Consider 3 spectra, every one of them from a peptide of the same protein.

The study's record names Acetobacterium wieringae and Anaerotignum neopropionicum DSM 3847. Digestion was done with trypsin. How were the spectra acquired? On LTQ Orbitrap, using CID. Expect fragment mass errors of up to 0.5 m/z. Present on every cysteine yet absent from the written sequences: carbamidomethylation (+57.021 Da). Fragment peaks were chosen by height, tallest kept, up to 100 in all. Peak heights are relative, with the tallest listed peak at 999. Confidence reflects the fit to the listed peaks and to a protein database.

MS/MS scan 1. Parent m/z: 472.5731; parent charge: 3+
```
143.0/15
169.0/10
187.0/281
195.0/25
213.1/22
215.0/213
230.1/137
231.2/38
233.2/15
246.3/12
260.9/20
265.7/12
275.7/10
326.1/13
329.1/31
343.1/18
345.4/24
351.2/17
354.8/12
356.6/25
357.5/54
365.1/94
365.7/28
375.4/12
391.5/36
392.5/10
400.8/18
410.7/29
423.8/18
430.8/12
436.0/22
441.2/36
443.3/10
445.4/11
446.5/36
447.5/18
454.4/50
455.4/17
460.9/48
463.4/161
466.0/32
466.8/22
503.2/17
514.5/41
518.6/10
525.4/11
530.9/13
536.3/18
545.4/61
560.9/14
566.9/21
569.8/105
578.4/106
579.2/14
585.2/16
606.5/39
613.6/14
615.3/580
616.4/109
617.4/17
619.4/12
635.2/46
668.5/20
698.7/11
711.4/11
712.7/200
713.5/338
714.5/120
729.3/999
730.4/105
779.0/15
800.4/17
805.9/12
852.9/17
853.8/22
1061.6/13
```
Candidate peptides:
1) DAPAGDDSAAVTVVK: 0.99
Fragment assignments: b8 at 729.3, y13^2 at 615.3, b2 at 187.0, y6 at 616.4, b8 M+1 at 730.4, b8^2 at 365.1, y5 at 545.4, y3 at 345.4, prec-H2O^3 at 466.8, y12^2 at 566.9, y6 M+1 at 617.4

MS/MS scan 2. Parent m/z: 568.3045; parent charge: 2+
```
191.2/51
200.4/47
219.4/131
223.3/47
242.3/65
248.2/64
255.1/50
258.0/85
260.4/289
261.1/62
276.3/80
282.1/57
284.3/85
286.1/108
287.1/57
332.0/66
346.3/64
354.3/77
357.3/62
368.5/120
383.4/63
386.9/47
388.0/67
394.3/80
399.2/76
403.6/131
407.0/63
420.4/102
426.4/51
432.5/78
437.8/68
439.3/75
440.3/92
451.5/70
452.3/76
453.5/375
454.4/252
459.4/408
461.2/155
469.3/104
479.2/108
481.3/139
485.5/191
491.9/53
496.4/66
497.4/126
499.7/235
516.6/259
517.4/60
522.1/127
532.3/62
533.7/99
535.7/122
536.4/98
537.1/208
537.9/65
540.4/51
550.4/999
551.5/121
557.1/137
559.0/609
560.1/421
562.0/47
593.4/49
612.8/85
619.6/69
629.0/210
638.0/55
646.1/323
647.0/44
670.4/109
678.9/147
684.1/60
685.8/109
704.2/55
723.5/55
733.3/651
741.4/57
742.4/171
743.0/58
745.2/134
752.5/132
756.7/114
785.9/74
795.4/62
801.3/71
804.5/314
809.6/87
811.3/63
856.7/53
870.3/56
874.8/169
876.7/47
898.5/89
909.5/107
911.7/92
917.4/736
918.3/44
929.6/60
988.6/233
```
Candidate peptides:
1) AFLANEIETK: 0.99
Fragment assignments: y8 at 917.4, y6 at 733.3, prec-H2O^2 at 559.0, y8^2 at 459.4, b6 at 646.1, y7 at 804.5, b7-NH3 at 742.4, y2 at 248.2, b7-H2O at 741.4, b8-H2O at 870.3, y8 M+1 at 918.3, b6 M+1 at 647.0

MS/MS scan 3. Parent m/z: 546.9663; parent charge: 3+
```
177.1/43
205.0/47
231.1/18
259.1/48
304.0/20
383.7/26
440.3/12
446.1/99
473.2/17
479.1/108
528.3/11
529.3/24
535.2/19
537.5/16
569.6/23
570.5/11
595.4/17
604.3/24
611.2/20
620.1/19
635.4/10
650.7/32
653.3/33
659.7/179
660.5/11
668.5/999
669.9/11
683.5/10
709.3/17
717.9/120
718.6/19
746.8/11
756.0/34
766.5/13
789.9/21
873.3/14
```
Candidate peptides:
1) GFVPTKQDITKYNK: 0.99
Fragment assignments: y11^2 at 668.5, y11-H2O^2 or y11-NH3^2 at 659.7, y12^2 at 717.9, y12^3 at 479.1, y11^3 at 446.1, b2 at 205.0, a2 at 177.1, y5 at 653.3, y6^2 at 383.7, y9^2 at 569.6

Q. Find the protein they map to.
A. D-methionine-binding lipoprotein MetQ (metQ, A0A136WEB0, Anaerotignum neopropionicum).

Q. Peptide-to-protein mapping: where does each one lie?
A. DAPAGDDSAAVTVVK (34-48), AFLANEIETK (102-111), GFVPTKQDITKYNK (176-189).

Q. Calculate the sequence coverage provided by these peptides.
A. That is 39 of 292 residues, so 13%.